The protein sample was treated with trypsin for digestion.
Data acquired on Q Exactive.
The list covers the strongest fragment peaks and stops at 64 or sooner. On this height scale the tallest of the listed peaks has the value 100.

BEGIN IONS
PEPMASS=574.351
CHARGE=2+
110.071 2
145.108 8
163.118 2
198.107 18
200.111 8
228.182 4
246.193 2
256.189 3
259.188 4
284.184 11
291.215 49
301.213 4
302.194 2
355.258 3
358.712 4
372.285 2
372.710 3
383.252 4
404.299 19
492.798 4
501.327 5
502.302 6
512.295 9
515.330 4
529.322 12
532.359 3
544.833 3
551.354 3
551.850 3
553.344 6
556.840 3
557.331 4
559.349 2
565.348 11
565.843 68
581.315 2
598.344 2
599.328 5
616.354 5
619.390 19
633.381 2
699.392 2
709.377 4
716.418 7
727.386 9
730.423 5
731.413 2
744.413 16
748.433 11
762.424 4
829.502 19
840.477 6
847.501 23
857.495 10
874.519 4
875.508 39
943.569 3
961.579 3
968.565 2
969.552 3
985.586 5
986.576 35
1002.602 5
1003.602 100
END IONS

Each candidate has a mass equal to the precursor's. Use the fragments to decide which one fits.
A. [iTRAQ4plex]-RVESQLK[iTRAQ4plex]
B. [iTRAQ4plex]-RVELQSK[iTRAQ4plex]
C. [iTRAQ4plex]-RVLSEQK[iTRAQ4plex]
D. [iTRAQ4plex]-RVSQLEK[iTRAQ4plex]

The answer is [iTRAQ4plex]-RVESQLK[iTRAQ4plex], option A. b and y ions matched: 12 for A, 7 for B, 5 for C and 5 for D.

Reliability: fairly high, 90%
Peak assignments: 145.108: whole tag, 291.215: y1+, 301.213: b1+, 372.285: a2+, 372.710: b5++, 383.252: b2-NH3+, 404.299: y2+, 501.327: a3+, 512.295: b3-NH3+, 515.330: y3-NH3+, 529.322: b3+, 532.359: y3+, 565.348: parent-H2O++, 565.843: parent-NH3++, 598.344: b4-H2O+, 599.328: b4-NH3+, 616.354: b4+, 619.390: y4+, 716.418: a5+, 727.386: b5-NH3+, 730.423: y5-H2O+, 731.413: y5-NH3+, 744.413: b5+, 748.433: y5+, 829.502: a6+, 840.477: b6-NH3+, 847.501: y6+, 857.495: b6+